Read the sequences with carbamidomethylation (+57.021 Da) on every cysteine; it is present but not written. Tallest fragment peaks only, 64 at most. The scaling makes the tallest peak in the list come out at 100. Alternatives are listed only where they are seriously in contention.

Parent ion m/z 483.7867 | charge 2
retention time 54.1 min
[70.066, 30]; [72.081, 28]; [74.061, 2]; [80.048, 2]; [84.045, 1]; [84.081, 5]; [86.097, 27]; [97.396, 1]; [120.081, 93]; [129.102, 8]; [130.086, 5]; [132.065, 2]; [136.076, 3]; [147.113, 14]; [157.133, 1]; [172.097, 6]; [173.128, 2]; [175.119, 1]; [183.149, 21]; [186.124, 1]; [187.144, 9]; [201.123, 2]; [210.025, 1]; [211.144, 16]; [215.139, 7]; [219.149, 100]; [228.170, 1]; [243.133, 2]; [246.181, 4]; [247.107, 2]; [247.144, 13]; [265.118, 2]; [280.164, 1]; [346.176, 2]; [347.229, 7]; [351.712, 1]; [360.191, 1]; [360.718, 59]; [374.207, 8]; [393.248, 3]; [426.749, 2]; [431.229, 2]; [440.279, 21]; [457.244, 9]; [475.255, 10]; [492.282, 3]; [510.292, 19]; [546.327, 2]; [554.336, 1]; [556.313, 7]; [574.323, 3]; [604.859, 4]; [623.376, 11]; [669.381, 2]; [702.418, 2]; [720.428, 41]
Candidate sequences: {"FVPLYTVK": "secure"}
Calculated mass: 965.5586 Da
Share of listed intensity explained: 85%
Protein: Uncharacterized protein (PLOB_00033580, A0ABN8NZN7)
Residues: 1074-1081
Taxon: Porites lobata
Order not shown by the fragments: F1-V2
Assigned peaks: a2 at 219.149, immonium F at 120.081, y6 2+ at 360.718, y6 at 720.428, immonium P at 70.066, immonium V at 72.081, immonium L/I at 86.097, internal PL-CO at 183.149, y4 at 510.292, internal PL at 211.144, y1 at 147.113, b2 at 247.144, y5 at 623.376, internal PLYT at 475.255, internal PLY at 374.207, y1-H2O at 129.102, y3 at 347.229, immonium K-NH3 at 84.081, y1-NH3 at 130.086, y2 at 246.181, internal PLYTV at 574.323, immonium Y at 136.076, y4-H2O at 492.282, y6-H2O at 702.418, internal TV at 201.123, internal TV-CO at 173.128, internal YT at 265.118, immonium T at 74.061, internal YT-H2O at 247.107, y2-H2O at 228.170, y6-H2O 2+ at 351.712

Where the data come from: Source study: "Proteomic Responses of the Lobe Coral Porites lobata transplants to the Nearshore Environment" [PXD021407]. Species sampled: Porites lobata. Sample conditions: material: coral fragment; extract: host S9 post-mitochondrial protein fraction, tryptic digest. Proteolysis: trypsin. These are HCD spectra acquired on Q Exactive.